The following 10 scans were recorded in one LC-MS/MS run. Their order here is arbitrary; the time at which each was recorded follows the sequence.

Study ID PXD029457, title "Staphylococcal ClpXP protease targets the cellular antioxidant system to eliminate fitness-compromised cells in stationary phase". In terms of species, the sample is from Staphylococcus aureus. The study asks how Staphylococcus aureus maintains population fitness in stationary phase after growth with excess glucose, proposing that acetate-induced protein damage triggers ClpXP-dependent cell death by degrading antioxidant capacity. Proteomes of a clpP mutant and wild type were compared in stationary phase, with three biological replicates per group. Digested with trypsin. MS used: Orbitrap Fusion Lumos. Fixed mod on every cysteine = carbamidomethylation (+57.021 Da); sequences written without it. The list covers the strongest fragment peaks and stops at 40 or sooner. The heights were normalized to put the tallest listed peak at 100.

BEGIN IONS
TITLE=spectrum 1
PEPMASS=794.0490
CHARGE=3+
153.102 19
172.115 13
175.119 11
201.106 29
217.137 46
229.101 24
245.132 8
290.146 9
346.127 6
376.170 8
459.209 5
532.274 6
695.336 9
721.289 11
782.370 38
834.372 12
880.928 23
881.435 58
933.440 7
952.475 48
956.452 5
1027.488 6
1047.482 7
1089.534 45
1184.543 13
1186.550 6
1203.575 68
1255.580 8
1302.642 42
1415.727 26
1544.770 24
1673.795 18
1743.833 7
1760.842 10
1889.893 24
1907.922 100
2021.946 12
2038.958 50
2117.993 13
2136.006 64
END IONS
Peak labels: 175.119 -> y1 | 290.146 -> y2 | 532.274 -> y4 | 695.336 -> y5 | 782.370 -> y6 | 881.435 -> y7 | 952.475 -> y8 | 1089.534 -> y9 | 1203.575 -> y10 | 1302.642 -> y11 | 1415.727 -> y12 | 1544.770 -> y13 | 1760.842 -> y15 | 880.928 -> y15²⁺ | 1907.922 -> y16 | 2038.958 -> y17 | 2136.006 -> y18 | 245.132 -> b2 | 1186.550 -> y10-NH3 | 1743.833 -> y15-NH3 | 1889.893 -> y16-H2O | 2117.993 -> y18-H2O | 217.137 -> a2 | 201.106 -> int PM-CO | 229.101 -> int PM | 346.127 -> int SEE | 376.170 -> int PMF | 459.209 -> int SEEL | 721.289 -> int PMFSEE
ID: MLPMFSEELVNHAVSYLEDR
Estimated confidence: 0.99
Other candidates: n/a
RT: 122.4 min

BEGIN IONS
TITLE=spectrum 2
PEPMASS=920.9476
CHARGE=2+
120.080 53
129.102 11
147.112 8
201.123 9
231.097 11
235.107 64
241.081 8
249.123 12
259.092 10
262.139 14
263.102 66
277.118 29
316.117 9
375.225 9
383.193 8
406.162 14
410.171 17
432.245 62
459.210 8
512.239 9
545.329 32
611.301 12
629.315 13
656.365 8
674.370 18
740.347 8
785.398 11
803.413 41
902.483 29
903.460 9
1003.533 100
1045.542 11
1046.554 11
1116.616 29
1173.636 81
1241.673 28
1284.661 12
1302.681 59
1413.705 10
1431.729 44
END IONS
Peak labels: 147.112 -> y1 | 262.139 -> y2 | 375.225 -> y3 | 432.245 -> y4 | 545.329 -> y5 | 674.370 -> y6 | 803.413 -> y7 | 902.483 -> y8 | 1003.533 -> y9 | 1116.616 -> y10 | 1173.636 -> y11 | 1302.681 -> y12 | 1431.729 -> y13 | 263.102 -> b2 | 410.171 -> b3 | 129.102 -> y1-H2O | 656.365 -> y6-H2O | 785.398 -> y7-H2O | 1284.661 -> y12-H2O | 1413.705 -> y13-H2O | 235.107 -> a2 | 201.123 -> int TV | 231.097 -> int EE-CO | 241.081 -> int EE-H2O | 249.123 -> int FE-CO | 259.092 -> int EE | 277.118 -> int FE | 406.162 -> int FEE | 459.210 -> int TVEE | 120.080 -> Imm-F
ID: DFFEEGLTVEEIGLDK
Estimated confidence: 0.99
Other candidates: n/a
RT: 122.6 min

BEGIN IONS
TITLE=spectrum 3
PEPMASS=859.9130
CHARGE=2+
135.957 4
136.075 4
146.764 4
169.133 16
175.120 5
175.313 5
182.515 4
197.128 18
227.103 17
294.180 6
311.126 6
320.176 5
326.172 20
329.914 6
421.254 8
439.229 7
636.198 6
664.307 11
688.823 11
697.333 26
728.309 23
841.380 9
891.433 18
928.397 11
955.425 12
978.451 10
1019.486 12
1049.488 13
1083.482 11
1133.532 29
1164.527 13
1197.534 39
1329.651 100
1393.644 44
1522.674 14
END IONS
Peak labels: 175.120 -> y1 | 728.309 -> y5 | 841.380 -> y6 | 955.425 -> y7 | 1083.482 -> y8 | 1197.534 -> y9 | 1393.644 -> y11 | 697.333 -> y11²⁺ | 1522.674 -> y12 | 197.128 -> b2 | 326.172 -> b3 | 664.307 -> y5-CH4SO | 891.433 -> y7-CH4SO | 1019.486 -> y8-CH4SO | 1133.532 -> y9-CH4SO | 1329.651 -> y11-CH4SO | 688.823 -> y11-NH3²⁺ | 169.133 -> a2 | 227.103 -> int PE | 439.229 -> int PVNQ | 136.075 -> Imm-Y
ID: VPEPVNQNIYEM(ox)NR
Estimated confidence: 0.99
Other candidates: n/a
RT: 29.7 min

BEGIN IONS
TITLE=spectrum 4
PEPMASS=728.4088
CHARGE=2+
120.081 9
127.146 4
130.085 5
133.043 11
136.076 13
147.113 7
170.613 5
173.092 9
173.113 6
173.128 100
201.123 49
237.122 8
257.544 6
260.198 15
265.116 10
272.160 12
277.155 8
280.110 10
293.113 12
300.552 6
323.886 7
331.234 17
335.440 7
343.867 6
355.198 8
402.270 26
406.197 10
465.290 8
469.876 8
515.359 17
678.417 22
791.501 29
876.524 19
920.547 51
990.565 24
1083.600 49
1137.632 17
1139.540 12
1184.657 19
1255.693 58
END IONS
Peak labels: 147.113 -> y1 | 260.198 -> y2 | 331.234 -> y3 | 402.270 -> y4 | 515.359 -> y5 | 678.417 -> y6 | 791.501 -> y7 | 920.547 -> y8 | 1083.600 -> y9 | 1184.657 -> y10 | 1255.693 -> y11 | 201.123 -> b2 | 272.160 -> b3 | 130.085 -> y1-NH3 | 355.198 -> b4-H2O | 173.128 -> a2 | 173.092 -> int AT | 237.122 -> int TY-CO | 265.116 -> int TY | 277.155 -> int LY | 293.113 -> int YE | 406.197 -> int YEL | 136.076 -> Imm-Y
ID: SIATYELYIAALK
Estimated confidence: 0.99
Other candidates: n/a
RT: 109.3 min

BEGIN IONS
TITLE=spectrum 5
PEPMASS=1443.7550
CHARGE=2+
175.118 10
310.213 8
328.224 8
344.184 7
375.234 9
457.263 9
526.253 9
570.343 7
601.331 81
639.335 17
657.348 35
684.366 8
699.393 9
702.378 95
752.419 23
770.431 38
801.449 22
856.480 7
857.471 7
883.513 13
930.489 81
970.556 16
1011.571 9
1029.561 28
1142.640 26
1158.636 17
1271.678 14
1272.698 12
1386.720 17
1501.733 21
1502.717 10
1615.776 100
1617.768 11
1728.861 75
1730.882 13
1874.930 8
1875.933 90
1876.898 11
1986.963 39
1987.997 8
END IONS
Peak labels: 175.118 -> y1 | 375.234 -> y3 | 601.331 -> y5 | 702.378 -> y6 | 801.449 -> y7 | 930.489 -> y8 | 1029.561 -> y9 | 1142.640 -> y10 | 1271.678 -> y11 | 1386.720 -> y12 | 1501.733 -> y13 | 1615.776 -> y14 | 1728.861 -> y15 | 1875.933 -> y16 | 328.224 -> b3 | 570.343 -> b5 | 699.393 -> b6 | 770.431 -> b7 | 883.513 -> b8 | 1011.571 -> b9 | 1158.636 -> b10 | 684.366 -> y6-H2O | 1986.963 -> y17-NH3 | 310.213 -> b3-H2O | 752.419 -> b7-H2O | 344.184 -> int TLE | 457.263 -> int LTLE
ID: ILTLEEALQFINDDELVEVTPESIR
Estimated confidence: 0.99
Other candidates: n/a
RT: 135.9 min

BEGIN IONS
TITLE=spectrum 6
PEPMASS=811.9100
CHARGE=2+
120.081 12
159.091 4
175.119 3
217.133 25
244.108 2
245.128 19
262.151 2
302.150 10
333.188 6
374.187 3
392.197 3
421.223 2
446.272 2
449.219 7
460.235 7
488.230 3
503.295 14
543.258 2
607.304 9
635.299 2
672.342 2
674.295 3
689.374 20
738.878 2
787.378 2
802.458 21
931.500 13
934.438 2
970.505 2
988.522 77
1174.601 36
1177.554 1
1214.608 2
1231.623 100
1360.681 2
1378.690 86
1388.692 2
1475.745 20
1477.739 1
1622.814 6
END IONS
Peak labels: 175.119 -> y1 | 262.151 -> y2 | 333.188 -> y3 | 446.272 -> y4 | 503.295 -> y5 | 689.374 -> y6 | 802.458 -> y7 | 931.500 -> y8 | 988.522 -> y9 | 1174.601 -> y10 | 1231.623 -> y11 | 1378.690 -> y12 | 1475.745 -> y13 | 245.128 -> b2 | 392.197 -> b3 | 449.219 -> b4 | 635.299 -> b5 | 934.438 -> b8 | 1177.554 -> b10 | 672.342 -> y6-NH3 | 970.505 -> y9-H2O | 607.304 -> y11-H2O²⁺ | 1360.681 -> y12-H2O | 374.187 -> b3-H2O | 217.133 -> a2 | 421.223 -> a4 | 1622.814 -> precursor | 244.108 -> int GW | 302.150 -> int PFG | 488.230 -> int PFGW | 674.295 -> int PFGWGE | 120.081 -> Imm-F | 159.091 -> Imm-W
ID: FPFGWGELWGIASR
Estimated confidence: 0.99
Other candidates: n/a
RT: 129.5 min

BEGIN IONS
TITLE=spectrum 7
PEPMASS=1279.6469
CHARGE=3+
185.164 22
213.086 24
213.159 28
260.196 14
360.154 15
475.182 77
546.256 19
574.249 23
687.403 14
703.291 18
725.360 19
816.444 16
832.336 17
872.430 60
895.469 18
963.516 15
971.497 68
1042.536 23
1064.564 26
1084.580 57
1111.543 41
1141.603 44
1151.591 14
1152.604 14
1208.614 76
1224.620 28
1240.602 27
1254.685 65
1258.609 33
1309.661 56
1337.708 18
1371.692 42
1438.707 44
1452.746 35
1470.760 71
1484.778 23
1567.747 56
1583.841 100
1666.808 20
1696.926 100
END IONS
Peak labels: 260.196 -> y2 | 687.403 -> y6 | 816.444 -> y7 | 963.516 -> y8 | 1064.564 -> y9 | 1151.591 -> y10 | 1208.614 -> y11 | 1309.661 -> y12 | 1438.707 -> y13 | 1567.747 -> y14 | 1666.808 -> y15 | 213.159 -> b2 | 872.430 -> b7 | 971.497 -> b8 | 1084.580 -> b9 | 1141.603 -> b10 | 1254.685 -> b11 | 1470.760 -> b13 | 1583.841 -> b14 | 1696.926 -> b15 | 1452.746 -> b13-H2O | 185.164 -> a2 | 213.086 -> int PD | 360.154 -> int FPD | 475.182 -> int PDFD | 574.249 -> int PDFDV | 703.291 -> int PDFDVE | 725.360 -> int PDYHVI | 1152.604 -> y10 13C
ID: VIFPDYHVIGISELIPDFDVEETGSTFEENAILK
Estimated confidence: 0.99
Other candidates: n/a
RT: 131.0 min

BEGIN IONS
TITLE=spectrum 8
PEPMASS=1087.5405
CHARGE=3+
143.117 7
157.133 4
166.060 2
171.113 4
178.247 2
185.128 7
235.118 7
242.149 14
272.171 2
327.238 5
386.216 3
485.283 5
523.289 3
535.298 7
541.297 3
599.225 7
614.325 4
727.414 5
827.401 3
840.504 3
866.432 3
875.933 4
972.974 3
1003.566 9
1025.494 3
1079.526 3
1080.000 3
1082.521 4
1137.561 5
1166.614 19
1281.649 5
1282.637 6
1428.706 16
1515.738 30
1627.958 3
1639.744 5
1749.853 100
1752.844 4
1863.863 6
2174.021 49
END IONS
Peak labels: 272.171 -> y2 | 386.216 -> y3 | 485.283 -> y4 | 614.325 -> y5 | 727.414 -> y6 | 840.504 -> y7 | 1003.566 -> y8 | 1166.614 -> y9 | 1281.649 -> y10 | 1428.706 -> y11 | 1515.738 -> y12 | 1749.853 -> y14 | 185.128 -> b2 | 242.149 -> b3 | 541.297 -> b6 | 866.432 -> y14-H2O²⁺ | 523.289 -> b6-H2O | 157.133 -> a2 | 143.117 -> int LG-CO | 171.113 -> int LG | 235.118 -> int PH
ID: ALGIEGGCNVQLALDPHSFDYYIIEVNPR
Estimated confidence: 0.99
Other candidates: n/a
RT: 121.9 min

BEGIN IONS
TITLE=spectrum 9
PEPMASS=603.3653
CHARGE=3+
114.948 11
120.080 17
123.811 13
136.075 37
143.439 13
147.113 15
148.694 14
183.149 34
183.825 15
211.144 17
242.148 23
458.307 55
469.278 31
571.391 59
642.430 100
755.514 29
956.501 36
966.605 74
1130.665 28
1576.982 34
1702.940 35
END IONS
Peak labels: 458.307 -> y4 | 571.391 -> y5 | 642.430 -> y6 | 755.514 -> y7 | 966.605 -> y10 | 242.148 -> b2 | 469.278 -> b4 | 956.501 -> b9 | 183.149 -> int IP-CO | 211.144 -> int IP | 136.075 -> Imm-Y
ID: QLNIPIYGGPLALGLIR
Estimated confidence: 0.99
Other candidates: n/a
RT: 125.1 min

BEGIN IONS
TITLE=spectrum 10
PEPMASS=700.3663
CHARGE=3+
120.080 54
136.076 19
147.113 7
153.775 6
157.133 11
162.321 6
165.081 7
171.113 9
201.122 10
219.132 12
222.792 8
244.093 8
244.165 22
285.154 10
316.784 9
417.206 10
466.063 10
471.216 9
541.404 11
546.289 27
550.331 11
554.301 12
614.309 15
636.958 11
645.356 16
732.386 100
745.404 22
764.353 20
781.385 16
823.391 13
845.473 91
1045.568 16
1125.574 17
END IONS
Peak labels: 147.113 -> y1 | 244.165 -> y2 | 546.289 -> y5 | 645.356 -> y6 | 732.386 -> y7 | 845.473 -> y8 | 171.113 -> b2 | 285.154 -> b3 | 781.385 -> b7 | 764.353 -> b7-NH3 | 201.122 -> int SI | 136.076 -> Imm-Y
ID: VANYIGYLCSIISVTSNPK
Estimated confidence: 0.99
Other candidates: n/a
RT: 123.8 min